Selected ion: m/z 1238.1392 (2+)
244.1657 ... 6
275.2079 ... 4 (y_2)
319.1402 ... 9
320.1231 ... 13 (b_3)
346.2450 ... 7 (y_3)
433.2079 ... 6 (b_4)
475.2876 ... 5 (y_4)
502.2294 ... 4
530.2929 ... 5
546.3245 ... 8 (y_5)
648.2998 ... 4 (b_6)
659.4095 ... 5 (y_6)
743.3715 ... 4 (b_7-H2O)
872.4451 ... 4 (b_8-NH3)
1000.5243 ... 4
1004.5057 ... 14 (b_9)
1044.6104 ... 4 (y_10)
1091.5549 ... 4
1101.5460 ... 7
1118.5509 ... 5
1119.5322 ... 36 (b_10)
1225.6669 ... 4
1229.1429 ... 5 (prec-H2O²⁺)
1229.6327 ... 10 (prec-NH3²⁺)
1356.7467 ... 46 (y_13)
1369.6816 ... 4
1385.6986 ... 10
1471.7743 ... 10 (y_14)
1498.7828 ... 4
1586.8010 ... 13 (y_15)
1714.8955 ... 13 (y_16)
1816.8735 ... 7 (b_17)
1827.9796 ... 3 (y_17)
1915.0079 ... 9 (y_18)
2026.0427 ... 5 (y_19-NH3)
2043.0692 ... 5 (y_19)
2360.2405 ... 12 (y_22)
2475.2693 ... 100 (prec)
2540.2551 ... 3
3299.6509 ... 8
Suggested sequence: N[Deamidated]GFIQSLKDDPSQSANLLAEAKK, 95%
PTMs: deamidation on N1 | Precursor mass error: -0.6 ppm | Bond coverage: 15 of 22 | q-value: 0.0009 | Species: Staphylococcus aureus | Measured neutral mass: 2474.264 Da

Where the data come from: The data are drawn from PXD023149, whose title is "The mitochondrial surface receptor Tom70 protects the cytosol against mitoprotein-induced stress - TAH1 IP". The sample was prepared from Saccharomyces cerevisiae. Sample details: material: cell lysate; extract: GFP-Trap immunoprecipitate. Digest: trypsin. Instrument of acquisition: Q Exactive HF. The software merged each recognised isotope cluster into one peak at charge 1.